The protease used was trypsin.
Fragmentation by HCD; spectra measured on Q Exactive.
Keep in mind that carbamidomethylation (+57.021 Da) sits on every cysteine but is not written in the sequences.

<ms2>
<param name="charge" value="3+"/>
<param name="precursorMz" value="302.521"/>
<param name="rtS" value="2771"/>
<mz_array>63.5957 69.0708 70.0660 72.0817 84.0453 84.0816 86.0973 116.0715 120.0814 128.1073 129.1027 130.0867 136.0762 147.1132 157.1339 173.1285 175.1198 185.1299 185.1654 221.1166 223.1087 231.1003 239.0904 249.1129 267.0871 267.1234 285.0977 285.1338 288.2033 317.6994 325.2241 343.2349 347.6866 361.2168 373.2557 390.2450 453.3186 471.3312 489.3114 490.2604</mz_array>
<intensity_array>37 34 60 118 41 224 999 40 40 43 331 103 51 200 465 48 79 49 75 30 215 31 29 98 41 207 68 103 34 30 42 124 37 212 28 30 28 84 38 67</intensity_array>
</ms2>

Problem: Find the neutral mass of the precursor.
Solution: In daltons, 904.541, from (m/z − 1.00728) × 3.

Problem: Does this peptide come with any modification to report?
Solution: The answer is no.

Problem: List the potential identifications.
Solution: {"AISYKPVK": "99%"}

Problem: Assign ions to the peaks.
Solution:
immonium L/I 86.0973
a2 157.1339
y1-H2O 129.1027
immonium K-NH3 84.0816
y6++ 361.2168
y1 147.1132
y3 343.2349
immonium V 72.0817
y1-NH3 130.0867
y4 471.3312
immonium P 70.0660
immonium Y 136.0762
b2 185.1299
y3-H2O 325.2241
y5++ 317.6994
y4-H2O 453.3186

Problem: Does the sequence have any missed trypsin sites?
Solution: None were missed.

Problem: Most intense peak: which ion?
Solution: Ion immonium L/I is the peak at m/z 86.0973: the immonium ion of leucine or isoleucine.

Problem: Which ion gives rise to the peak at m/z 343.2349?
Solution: The signal at m/z 343.2349 is annotated y3: the last 3 residues (PVK), charge 1+.